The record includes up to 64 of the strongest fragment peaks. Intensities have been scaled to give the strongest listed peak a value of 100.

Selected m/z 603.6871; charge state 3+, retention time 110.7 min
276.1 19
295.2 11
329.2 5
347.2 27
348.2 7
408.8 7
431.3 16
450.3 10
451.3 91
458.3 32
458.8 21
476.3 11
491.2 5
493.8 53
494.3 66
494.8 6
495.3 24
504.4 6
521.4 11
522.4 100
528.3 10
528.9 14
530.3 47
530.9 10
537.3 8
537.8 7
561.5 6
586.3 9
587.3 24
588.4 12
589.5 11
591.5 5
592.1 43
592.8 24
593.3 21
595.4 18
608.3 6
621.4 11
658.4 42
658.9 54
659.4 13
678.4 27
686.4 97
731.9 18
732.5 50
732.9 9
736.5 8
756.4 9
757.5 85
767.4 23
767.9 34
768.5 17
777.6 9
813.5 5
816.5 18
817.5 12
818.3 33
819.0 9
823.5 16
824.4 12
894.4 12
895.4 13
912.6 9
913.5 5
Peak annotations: 276.1 (y2), 347.2 (y3), 494.3 (y4), 736.5 (y6), 823.5 (y7), 894.4 (y8), 816.5 (b5), 408.8 (b5^2+), 493.8 (b7^2+), 537.3 (b8^2+), 658.4 (b10^2+), 731.9 (b11^2+), 767.9 (b12^2+), 818.3 (b13^2+), 329.2 (y3-H2O), 476.3 (y4-H2O), 528.3 (b8-H2O^2+), 592.8 (b9-H2O^2+)
ID: [TMTpro]-AVILDVASELFATR
How sure: 90%
Mods: a TMTpro tag on the N-terminus | Molecular formula: C76[13C]7H138N18[15N]2O24 | Calculated mass: 1808.0368 Da | Error: +1.5 ppm | Matched intensity: 28% | Cleavages seen: 8 of 13 | Protein match: Transcriptional regulator, TetR family (KY5_6105, A0A291QI52) | Taxon: Streptomyces formicae | Residues the ladder does not order: A1-D5, E9-L10

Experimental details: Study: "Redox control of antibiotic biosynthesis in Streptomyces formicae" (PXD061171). Sample: Streptomyces formicae. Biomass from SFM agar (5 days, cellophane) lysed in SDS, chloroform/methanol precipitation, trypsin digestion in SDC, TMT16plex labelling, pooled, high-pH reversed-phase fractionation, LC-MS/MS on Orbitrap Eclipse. Recorded for this sample: material: whole-cell biomass; medium: SFM agar; time: 5 days growth. Protease: trypsin. Fragmentation: CID; instrument: Orbitrap Eclipse. MS2 resolution: low (0.5 m/z tolerance).